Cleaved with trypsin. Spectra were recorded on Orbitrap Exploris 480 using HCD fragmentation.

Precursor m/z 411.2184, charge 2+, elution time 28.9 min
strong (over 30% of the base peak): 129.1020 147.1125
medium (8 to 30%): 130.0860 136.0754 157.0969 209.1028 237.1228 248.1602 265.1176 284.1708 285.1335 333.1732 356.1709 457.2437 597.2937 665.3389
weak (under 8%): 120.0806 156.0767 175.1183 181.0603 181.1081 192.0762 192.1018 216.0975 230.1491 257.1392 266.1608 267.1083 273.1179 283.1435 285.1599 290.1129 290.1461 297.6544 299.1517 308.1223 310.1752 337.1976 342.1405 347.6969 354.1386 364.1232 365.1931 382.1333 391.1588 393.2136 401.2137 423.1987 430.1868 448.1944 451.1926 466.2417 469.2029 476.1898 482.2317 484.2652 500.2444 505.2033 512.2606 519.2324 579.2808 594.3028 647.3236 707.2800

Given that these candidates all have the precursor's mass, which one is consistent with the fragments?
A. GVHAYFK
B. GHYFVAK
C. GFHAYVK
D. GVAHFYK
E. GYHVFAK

D. b and y ions with a match: 6 for A, 1 for B, 1 for C, 10 for D and 1 for E.

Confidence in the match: 0.99
Annotation: immonium F at 120.0806, a_2 at 129.1020, y_1-NH3 at 130.0860, immonium Y at 136.0754, y_1 at 147.1125, b_2 at 157.0969, internal AH-CO at 181.1081, internal AH at 209.1028, internal HF-CO at 257.1392, internal HF at 285.1335, y_4++ at 297.6544, y_2 at 310.1752, y_5++ at 333.1732, a_4 at 337.1976, internal AHF at 356.1709, b_4 at 365.1931, internal HFY at 448.1944, y_3 at 457.2437, a_5 at 484.2652, b_5 at 512.2606, internal AHFY at 519.2324, y_4 at 594.3028, y_5 at 665.3389